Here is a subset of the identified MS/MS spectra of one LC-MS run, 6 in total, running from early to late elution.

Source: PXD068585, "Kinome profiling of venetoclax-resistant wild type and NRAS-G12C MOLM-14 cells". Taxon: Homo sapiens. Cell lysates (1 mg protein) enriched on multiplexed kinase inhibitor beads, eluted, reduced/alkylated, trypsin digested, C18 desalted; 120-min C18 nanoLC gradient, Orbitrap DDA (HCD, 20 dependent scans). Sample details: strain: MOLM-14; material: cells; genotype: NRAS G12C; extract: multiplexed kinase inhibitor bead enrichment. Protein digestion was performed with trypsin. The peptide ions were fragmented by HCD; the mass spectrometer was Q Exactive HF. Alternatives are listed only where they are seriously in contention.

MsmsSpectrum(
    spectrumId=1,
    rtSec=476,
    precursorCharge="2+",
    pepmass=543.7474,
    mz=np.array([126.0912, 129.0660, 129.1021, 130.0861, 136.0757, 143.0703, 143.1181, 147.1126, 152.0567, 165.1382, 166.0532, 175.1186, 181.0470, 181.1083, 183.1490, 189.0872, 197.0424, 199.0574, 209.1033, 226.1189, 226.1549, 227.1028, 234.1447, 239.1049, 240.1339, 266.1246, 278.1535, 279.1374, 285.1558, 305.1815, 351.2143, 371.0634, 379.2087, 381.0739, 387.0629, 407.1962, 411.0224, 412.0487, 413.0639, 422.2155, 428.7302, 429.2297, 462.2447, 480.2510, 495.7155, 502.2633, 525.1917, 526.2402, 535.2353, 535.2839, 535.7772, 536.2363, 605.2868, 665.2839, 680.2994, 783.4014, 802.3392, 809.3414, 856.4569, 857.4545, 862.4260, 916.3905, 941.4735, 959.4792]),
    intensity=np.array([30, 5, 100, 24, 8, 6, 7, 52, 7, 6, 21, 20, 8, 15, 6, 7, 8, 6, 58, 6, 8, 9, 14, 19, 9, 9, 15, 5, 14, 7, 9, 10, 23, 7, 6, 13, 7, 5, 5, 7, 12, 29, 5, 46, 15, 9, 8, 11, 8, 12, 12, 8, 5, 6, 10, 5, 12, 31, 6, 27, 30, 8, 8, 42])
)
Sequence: (ac)-KNHEEEMK
Match probability: 85%
Other contenders: none
Observed mass: 1085.480 Da
Identified fragments: 129.1021 [y1-H2O], 130.0861 [y1-NH3], 143.1181 [a1], 147.1126 [y1], 278.1535 [y2], 285.1558 [b2], 407.1962 [y3], 422.2155 [b3], 525.1917 [int. HEEE], 535.2353 [precursor-NH3 2+], 536.2363 [y4], 665.2839 [y5], 680.2994 [b5], 802.3392 [y6], 809.3414 [b6], 916.3905 [y7]

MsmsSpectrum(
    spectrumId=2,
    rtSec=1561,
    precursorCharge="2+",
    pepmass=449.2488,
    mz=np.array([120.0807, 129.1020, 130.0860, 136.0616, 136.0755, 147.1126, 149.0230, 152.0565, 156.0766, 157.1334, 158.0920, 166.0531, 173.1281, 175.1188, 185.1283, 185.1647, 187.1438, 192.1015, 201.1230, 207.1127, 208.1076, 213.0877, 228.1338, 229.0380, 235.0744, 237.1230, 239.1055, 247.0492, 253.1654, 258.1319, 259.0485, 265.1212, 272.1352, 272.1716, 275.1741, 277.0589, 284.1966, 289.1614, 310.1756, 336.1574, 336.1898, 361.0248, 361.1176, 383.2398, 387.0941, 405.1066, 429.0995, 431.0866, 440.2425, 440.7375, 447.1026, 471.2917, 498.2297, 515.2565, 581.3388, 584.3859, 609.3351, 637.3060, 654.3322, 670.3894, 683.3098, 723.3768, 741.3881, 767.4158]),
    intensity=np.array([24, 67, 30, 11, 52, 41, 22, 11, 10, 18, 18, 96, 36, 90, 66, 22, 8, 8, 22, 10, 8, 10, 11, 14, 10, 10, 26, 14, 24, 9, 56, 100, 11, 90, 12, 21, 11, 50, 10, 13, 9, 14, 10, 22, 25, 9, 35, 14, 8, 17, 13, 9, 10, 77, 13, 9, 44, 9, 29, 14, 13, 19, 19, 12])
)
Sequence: (ac)-AIRPENR
Match probability: 85%
Other contenders: none
Protein: Emerin (EMD, P50402); Observed mass: 896.483 Da
Identified fragments: 158.0920 [y1-NH3], 175.1188 [y1], 258.1319 [y4 2+], 272.1352 [y2-NH3], 289.1614 [y2], 383.2398 [b3], 440.2425 [precursor-H2O 2+], 440.7375 [precursor-NH3 2+], 498.2297 [y4-NH3], 515.2565 [y4], 581.3388 [a5], 609.3351 [b5], 654.3322 [y5-NH3], 723.3768 [b6], 767.4158 [y6-NH3]

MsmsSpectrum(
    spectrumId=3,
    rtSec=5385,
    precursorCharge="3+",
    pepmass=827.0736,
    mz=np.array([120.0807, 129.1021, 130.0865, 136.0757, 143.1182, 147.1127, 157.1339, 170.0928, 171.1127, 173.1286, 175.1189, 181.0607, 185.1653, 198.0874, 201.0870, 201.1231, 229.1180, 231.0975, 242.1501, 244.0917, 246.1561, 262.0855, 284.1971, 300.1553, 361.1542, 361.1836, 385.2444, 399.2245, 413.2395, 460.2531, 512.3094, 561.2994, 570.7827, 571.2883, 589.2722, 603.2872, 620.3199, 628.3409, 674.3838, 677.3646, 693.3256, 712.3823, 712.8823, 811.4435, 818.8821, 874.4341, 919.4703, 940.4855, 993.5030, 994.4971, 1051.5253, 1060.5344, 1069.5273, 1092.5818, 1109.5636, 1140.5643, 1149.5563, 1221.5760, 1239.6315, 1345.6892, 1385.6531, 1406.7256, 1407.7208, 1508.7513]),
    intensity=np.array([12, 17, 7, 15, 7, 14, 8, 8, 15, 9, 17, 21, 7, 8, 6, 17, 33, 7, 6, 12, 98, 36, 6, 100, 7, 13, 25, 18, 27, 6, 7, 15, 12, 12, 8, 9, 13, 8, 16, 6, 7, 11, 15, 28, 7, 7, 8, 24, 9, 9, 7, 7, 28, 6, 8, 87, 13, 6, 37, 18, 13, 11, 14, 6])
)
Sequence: NM(ox)VTGTIHTYPVTEDESLQSLK
Match probability: 90%
Other contenders: none
Protein: Inhibitor of nuclear factor kappa-B kinase subunit beta (IKBKB, O14920); Observed mass: 2478.199 Da
Identified fragments: 129.1021 [y1-H2O], 130.0865 [y1-NH3], 136.0757 [imm(Y)], 147.1127 [y1], 198.0874 [b2-CH4SO], 262.0855 [b2], 361.1542 [b3], 919.4703 [y8], 1051.5253 [y19-NH3 2+], 1109.5636 [y20 2+], 1149.5563 [y10], 1345.6892 [y12], 1508.7513 [y13]

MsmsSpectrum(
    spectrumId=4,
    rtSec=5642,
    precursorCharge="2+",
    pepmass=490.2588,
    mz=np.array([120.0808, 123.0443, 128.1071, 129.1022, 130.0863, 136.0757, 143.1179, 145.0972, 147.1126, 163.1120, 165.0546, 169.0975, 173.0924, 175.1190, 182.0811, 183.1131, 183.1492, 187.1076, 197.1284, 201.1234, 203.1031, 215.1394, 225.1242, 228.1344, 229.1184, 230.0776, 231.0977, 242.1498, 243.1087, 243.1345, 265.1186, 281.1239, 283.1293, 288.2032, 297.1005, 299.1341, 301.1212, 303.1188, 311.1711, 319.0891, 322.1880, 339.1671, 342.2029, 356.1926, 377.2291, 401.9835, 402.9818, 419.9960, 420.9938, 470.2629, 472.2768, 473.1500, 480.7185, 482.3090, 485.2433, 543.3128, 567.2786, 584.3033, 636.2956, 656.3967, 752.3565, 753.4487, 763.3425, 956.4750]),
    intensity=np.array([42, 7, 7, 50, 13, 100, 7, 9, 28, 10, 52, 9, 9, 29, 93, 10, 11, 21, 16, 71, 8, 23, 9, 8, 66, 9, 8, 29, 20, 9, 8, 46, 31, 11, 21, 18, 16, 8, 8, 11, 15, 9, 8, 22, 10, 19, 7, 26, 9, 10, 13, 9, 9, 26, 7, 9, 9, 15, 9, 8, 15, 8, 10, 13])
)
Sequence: VEIQNLTY
Match probability: 99%
Other contenders: none
Protein: Interleukin-1 receptor-associated kinase 3 (IRAK3, Q9Y616); Observed mass: 978.503 Da
Identified fragments: 136.0757 [imm(Y)], 182.0811 [y1], 201.1234 [a2], 229.1184 [b2], 265.1186 [y2-H2O], 283.1293 [y2], 342.2029 [b3], 356.1926 [int. IQN], 470.2629 [b4], 567.2786 [b5-NH3], 584.3033 [b5]

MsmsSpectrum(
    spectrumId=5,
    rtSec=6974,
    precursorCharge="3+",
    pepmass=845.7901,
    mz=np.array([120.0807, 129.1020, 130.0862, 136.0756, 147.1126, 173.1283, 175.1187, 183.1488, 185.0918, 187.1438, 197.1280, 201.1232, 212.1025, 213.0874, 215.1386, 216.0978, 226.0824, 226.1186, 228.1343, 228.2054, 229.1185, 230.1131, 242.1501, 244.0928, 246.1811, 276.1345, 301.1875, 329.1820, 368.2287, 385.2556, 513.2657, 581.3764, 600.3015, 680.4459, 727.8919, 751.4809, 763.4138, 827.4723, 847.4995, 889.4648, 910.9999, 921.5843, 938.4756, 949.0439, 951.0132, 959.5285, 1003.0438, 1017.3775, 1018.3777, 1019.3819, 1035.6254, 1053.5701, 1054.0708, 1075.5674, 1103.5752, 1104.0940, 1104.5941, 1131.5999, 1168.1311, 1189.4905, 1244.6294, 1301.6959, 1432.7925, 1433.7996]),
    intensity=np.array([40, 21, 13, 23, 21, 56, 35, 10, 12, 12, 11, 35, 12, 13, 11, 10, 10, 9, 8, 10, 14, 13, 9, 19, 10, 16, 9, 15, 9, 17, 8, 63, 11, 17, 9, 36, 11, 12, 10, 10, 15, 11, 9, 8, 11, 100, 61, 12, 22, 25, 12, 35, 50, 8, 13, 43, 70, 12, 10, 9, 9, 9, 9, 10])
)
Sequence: SLQTTSPPVVAPGNENGLAVPVPLR plus a sodium ion in place of a proton (+21.982 Da), site not determined
Match probability: 90%
Other contenders: none
Protein: Serine/threonine-protein kinase 10 (STK10, O94804); Observed mass: 2534.348 Da
Identified fragments: 173.1283 [a2], 175.1187 [y1], 185.0918 [int. SP], 197.1280 [int. PV], 201.1232 [b2], 212.1025 [int. QT-H2O], 226.1186 [int. APG], 230.1131 [int. QT], 242.1501 [int. LQ], 301.1875 [a3], 329.1820 [b3], 368.2287 [y3-NH3], 385.2556 [y3], 513.2657 [b5-H2O], 581.3764 [y5], 600.3015 [b6-H2O], 680.4459 [y6], 727.8919 [y14 2+], 751.4809 [y7], 763.4138 [y15 2+], 910.9999 [y18 2+], 921.5843 [y9], 951.0132 [y19-NH3 2+], 959.5285 [y19 2+], 1003.0438 [y20 2+], 1035.6254 [y10], 1053.5701 [y21 2+], 1054.0708 [y21 2+ M+1], 1104.0940 [y22 2+], 1104.5941 [y22 2+ M+1], 1168.1311 [y23 2+]

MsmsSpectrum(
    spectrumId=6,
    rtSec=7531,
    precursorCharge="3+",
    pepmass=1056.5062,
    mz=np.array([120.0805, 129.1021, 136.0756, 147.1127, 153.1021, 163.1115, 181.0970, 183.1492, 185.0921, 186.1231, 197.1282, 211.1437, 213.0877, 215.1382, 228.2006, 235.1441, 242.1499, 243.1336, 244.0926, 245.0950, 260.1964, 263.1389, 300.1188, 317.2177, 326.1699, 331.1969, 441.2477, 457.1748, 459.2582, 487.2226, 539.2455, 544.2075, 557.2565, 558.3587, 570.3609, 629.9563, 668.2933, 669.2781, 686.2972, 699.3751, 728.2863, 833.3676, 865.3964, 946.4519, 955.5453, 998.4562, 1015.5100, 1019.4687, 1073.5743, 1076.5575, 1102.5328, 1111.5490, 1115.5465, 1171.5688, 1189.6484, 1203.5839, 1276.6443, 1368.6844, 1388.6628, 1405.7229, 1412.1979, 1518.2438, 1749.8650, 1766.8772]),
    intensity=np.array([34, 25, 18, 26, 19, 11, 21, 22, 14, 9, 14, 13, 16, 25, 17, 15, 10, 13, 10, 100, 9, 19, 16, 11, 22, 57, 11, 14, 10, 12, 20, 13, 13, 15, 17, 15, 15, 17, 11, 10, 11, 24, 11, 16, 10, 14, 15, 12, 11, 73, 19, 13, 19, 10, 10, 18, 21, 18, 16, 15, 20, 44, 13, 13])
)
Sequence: EPWPLM(ox)ELVPLDPEN(deam)GQTSGEEAGLQPSK with an M+2 precursor
Match probability: 90%
Other contenders: none
Protein: Ribosomal protein S6 kinase alpha-1 (RPS6KA1, Q15418); Observed mass: 3166.497 Da (M+2 peak)
Identified fragments: 129.1021 [y1-H2O], 147.1127 [y1], 331.1969 [y3], 441.2477 [y4-H2O], 459.2582 [y4], 865.3964 [y17 2+], 1015.5100 [y10], 1019.4687 [y20-NH3 2+], 1102.5328 [y11], 1111.5490 [b9], 1203.5839 [y12], 1388.6628 [y14]